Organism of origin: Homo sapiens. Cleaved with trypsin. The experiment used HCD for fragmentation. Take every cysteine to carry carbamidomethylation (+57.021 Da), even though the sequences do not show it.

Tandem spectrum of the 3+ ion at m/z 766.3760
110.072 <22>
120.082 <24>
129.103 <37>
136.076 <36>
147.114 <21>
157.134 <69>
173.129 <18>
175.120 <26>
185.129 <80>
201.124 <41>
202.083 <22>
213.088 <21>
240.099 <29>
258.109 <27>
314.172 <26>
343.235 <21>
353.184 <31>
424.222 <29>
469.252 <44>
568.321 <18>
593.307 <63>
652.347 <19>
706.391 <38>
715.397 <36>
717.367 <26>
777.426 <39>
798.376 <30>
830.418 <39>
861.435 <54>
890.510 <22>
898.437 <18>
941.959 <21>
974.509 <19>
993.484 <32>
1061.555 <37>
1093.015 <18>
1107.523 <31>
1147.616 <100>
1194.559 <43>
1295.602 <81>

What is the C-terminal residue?
Lysine, K.

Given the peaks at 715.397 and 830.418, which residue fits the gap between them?
Subtraction gives 115.021, which matches the residue mass of aspartate (D) (115.027).

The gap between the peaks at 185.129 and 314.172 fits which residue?
It works out to 129.043, which fits glutamate (E) (residue mass 129.043).

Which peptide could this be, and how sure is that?
- LAETSSLSNVTSNYDFVGQHK | confident, 99%

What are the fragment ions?
imm(H) at 110.07 | imm(F) at 120.08 | y1-H2O at 129.10 | imm(Y) at 136.08 | y1 at 147.11 | a2 at 157.13 | int(SL-CO) at 173.13 | b2 at 185.13 | int(SL) at 201.12 | int(SN) at 202.08 | b3 at 314.17 | y4 at 469.25 | y5 at 568.32 | y6 at 715.40 | y14++ at 798.38 | y7 at 830.42 | y16++ at 898.44 | y17++ at 941.96 | y8 at 993.48 | y9 at 1107.52 | y10 at 1194.56 | y11 at 1295.60

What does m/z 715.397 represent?
m/z: 715.397 | Ion: y6 | Description: the last 6 residues (FVGQHK), charge 1+